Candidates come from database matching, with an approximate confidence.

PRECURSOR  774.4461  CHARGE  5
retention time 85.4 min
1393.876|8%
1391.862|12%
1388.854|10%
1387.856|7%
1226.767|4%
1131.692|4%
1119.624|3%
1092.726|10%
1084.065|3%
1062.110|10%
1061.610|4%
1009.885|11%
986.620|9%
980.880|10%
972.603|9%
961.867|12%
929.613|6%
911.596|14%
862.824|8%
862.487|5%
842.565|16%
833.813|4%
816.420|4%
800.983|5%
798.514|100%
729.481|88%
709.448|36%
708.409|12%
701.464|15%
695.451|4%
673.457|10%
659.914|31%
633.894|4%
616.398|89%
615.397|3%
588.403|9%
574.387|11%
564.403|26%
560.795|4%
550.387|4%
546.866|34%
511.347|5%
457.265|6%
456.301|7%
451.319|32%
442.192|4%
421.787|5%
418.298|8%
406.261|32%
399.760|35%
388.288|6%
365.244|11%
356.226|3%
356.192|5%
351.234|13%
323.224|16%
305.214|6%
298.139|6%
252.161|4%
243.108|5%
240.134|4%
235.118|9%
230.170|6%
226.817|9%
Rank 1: [+304.2071]-TPLIISGPAESSTDK[+304.2071]YYAVNQIIPHLK[+304.2071]
ID confidence: 0.99
Formula: C159[13C]21H290N36[15N]6O50
Calculated mass: 3867.1968 Da
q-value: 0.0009
From protein: Protein translocase subunit SecA (secA, Q6MR29)
Protein positions: 221-247
Taxon: Bdellovibrio bacteriovorus
Neutral mass: 3867.194 Da
Residues the ladder does not order: P2-L3, S6-G7, P8-E10, S11-V19, N20-I22
Assignments:
1393.876|8% [?]
1391.862|12% [?]
1388.854|10% [?]
1387.856|7% [?]
1226.767|4% [?]
1131.692|4% [?]
1119.624|3% [?]
1092.726|10% [?]
1084.065|3% [?]
1062.110|10% [?]
1061.610|4% [?]
1009.885|11% [?]
986.620|9% [b7]
980.880|10% [?]
972.603|9% [?]
961.867|12% [?]
929.613|6% [?]
911.596|14% [y5]
862.824|8% [y17³⁺ isotope]
862.487|5% [y17³⁺]
842.565|16% [b5]
833.813|4% [?]
816.420|4% [?]
800.983|5% [?]
798.514|100% [y4]
729.481|88% [b4]
709.448|36% [?]
708.409|12% [?]
701.464|15% [y3]
695.451|4% [?]
673.457|10% [?]
659.914|31% [?]
633.894|4% [y8²⁺]
616.398|89% [b3]
615.397|3% [?]
588.403|9% [a3]
574.387|11% [?]
564.403|26% [y2]
560.795|4% [?]
550.387|4% [?]
546.866|34% [?]
511.347|5% [?]
457.265|6% [?]
456.301|7% [y5²⁺]
451.319|32% [y1]
442.192|4% [?]
421.787|5% [?]
418.298|8% [?]
406.261|32% [b1]
399.760|35% [y4²⁺]
388.288|6% [?]
365.244|11% [?]
356.226|3% [?]
356.192|5% [internal NQI]
351.234|13% [y3²⁺]
323.224|16% [?]
305.214|6% [whole tag]
298.139|6% [internal PAE]
252.161|4% [?]
243.108|5% [internal NQ]
240.134|4% [?]
235.118|9% [internal PH]
230.170|6% [?]
226.817|9% [?]

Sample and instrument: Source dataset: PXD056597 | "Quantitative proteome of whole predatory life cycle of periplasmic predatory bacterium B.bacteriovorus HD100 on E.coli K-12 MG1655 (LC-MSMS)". Sample species: Bdellovibrio bacteriovorus HD100. Sample details: strain: HD100 and K-12 MG1655; material: cell pellet; genotype: wild type; medium: Ca/HEPES buffer. The digest was prepared with trypsin. Mass spectrometer used: Orbitrap Fusion Lumos.